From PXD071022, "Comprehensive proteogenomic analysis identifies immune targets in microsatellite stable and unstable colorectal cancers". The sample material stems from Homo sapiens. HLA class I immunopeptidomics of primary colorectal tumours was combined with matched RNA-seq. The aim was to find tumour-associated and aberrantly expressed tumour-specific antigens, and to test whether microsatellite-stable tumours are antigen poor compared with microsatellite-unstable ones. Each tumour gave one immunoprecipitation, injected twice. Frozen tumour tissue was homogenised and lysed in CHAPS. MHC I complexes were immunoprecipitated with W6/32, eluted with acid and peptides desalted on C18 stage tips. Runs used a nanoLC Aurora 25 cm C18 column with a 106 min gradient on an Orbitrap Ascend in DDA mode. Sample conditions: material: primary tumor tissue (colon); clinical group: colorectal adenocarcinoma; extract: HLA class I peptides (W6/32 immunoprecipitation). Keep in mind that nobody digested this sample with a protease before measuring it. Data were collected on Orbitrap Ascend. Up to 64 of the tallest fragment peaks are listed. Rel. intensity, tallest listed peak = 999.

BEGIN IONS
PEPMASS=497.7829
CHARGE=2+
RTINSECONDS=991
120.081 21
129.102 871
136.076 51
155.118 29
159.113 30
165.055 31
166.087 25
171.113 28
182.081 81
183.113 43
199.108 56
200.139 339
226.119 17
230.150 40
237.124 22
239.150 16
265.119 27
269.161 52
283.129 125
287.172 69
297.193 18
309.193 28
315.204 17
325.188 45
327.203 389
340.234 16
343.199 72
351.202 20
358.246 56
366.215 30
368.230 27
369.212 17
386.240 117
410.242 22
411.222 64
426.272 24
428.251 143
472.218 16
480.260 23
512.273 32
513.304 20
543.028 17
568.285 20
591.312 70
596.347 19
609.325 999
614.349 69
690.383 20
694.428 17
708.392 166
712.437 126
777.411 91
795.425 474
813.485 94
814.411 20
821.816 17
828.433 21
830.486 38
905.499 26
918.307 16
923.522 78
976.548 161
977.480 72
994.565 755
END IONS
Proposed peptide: AKSVPTKTY
Estimated probability: 0.99
Molecular formula: C45H75N11O14
Calculated monoisotopic mass: 993.5495 Da
Precursor mass error: +1.8 ppm
Cleavages seen: 8 of 8
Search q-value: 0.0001
Neutral mass: 993.551 Da
Annotation: 136.076 is immonium Y, 171.113 is PT-CO internal, 182.081 is y_1+, 183.113 is b_2-NH3+, 199.108 is PT internal, 200.139 is b_2+, 230.150 is TK internal, 265.119 is y_2-H2O+, 269.161 is b_3-H2O+, 283.129 is y_2+, 287.172 is b_3+, 297.193 is KSV-H2O internal, 309.193 is PTK-H2O internal, 315.204 is KSV internal, 327.203 is PTK internal, 358.246 is a_4+, 368.230 is b_4-H2O+, 369.212 is b_4-NH3+, 386.240 is b_4+, 411.222 is y_3+, 426.272 is VPTK internal, 428.251 is PTKT internal, 512.273 is y_4+, 591.312 is y_5-H2O+, 609.325 is y_5+, 690.383 is y_6-H2O+, 694.428 is b_7-H2O+, 708.392 is y_6+, 712.437 is b_7+, 777.411 is y_7-H2O+, 795.425 is y_7+, 813.485 is b_8+, 923.522 is y_8+